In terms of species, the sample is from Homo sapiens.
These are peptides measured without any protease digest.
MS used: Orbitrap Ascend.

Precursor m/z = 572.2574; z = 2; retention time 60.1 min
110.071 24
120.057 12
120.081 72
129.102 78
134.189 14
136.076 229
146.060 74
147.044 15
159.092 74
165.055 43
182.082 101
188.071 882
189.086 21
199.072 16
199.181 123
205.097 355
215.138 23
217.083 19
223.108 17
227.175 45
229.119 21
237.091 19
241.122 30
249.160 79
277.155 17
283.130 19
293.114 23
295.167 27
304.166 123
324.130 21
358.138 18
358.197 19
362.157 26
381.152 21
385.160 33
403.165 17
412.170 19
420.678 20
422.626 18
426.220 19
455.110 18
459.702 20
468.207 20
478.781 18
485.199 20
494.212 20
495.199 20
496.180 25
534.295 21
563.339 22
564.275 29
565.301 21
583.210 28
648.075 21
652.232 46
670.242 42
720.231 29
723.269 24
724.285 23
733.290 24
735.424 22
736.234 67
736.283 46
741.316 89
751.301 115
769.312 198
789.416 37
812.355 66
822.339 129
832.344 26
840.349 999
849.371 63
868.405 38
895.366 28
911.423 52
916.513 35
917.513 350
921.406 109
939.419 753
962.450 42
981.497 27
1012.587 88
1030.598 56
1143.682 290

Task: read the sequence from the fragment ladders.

Precursor: m/z 572.2574; charge: 2+; neutral mass: 1142.500 Da.

b ladder (N-terminus first), start = proton (1.007):
b? 324.130: +323.123 = possibly H + W
b? 381.152: +57.022 = G
b? 496.180: +115.028 = D
b? 583.210: +87.030 = S
b? 670.242: +87.032 = S
b? 769.312: +99.070 = V
b? 840.349: +71.037 = A
b? 939.419: +99.070 = V
Difference between MH+ less water and the last b ion: 186.08 = W

That gives [323.123]GDSSVAVW; these steps do not settle the rest.

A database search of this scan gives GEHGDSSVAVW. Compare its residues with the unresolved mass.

323.123: GEH, 323.123 by calculation
The peptide's calculated mass is 1142.499 Da.

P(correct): 99%
Ion assignments:
m/z 205.10: y1+
m/z 304.17: y2+
m/z 324.13: b3+
m/z 381.15: b4+
m/z 496.18: b5+
m/z 583.21: b6+
m/z 670.24: b7+
m/z 769.31: b8+
m/z 385.16: b8++
m/z 840.35: b9+
m/z 420.68: b9++
m/z 939.42: b10+
m/z 652.23: b7-H2O+
m/z 751.30: b8-H2O+
m/z 822.34: b9-H2O+
m/z 921.41: b10-H2O+
m/z 741.32: a8+
m/z 812.36: a9+
m/z 911.42: a10+
m/z 110.07: imm H
m/z 159.09: imm W